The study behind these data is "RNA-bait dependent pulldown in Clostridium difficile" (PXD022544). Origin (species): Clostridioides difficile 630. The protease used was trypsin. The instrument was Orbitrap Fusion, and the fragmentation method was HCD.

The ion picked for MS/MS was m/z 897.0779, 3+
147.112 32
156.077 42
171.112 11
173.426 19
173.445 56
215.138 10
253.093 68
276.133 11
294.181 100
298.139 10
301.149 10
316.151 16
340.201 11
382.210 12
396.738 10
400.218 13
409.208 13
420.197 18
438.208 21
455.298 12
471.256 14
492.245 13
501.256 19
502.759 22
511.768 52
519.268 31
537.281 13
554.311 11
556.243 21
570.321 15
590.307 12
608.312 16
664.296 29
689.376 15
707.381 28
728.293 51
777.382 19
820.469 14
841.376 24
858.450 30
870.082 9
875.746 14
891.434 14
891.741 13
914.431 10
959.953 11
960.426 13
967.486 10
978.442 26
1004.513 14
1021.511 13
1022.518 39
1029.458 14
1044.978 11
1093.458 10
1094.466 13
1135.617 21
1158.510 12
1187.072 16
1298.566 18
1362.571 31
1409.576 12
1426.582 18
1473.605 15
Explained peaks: 294.18 = y2; 253.09 = b2; 511.77 = b10²⁺; 728.29 = y6; 1022.52 = b10; 147.11 = y1; 519.27 = b5-H2O; 1362.57 = y12-CH4SO; 664.30 = y6-CH4SO; 707.38 = b7; 978.44 = y8; 841.38 = y7; 502.76 = b10-H2O²⁺; 438.21 = b4; 556.24 = y4; 1135.62 = b11; 777.38 = y7-CH4SO; 1426.58 = y12; 420.20 = b4-H2O; 608.31 = b6; 316.15 = int LSD; 689.38 = b7-H2O; 820.47 = b8; 875.75 = parent-CH4SO³⁺; 1029.46 = y9-CH4SO; 1004.51 = b10-H2O; 400.22 = int DGKV; 537.28 = b5; 409.21 = y3; 492.25 = y4-CH4SO; 960.43 = y8-H2O; 1094.47 = y9 isotope; 1158.51 = y10-CH4SO; 590.31 = b6-H2O; 171.11 = int VA; 914.43 = y8-CH4SO; 301.15 = int DGK; 1093.46 = y9; 298.14 = int LSD-H2O
First choice: HDGKVAVLSDIQGM[Oxidation]EDHLGDM[Oxidation]DFK
How sure: firm
Modifications: oxidation on M14 and oxidation on M21
Protein match: Polyribonucleotide nucleotidyltransferase (pnp, Q18BI4)
Location: 473-496
Organism: Clostridioides difficile
Precursor neutral mass: 2688.212 Da
Stretches of unproven order: H1-D2, G3-K4, S9-D10, G13-E15, G19-D20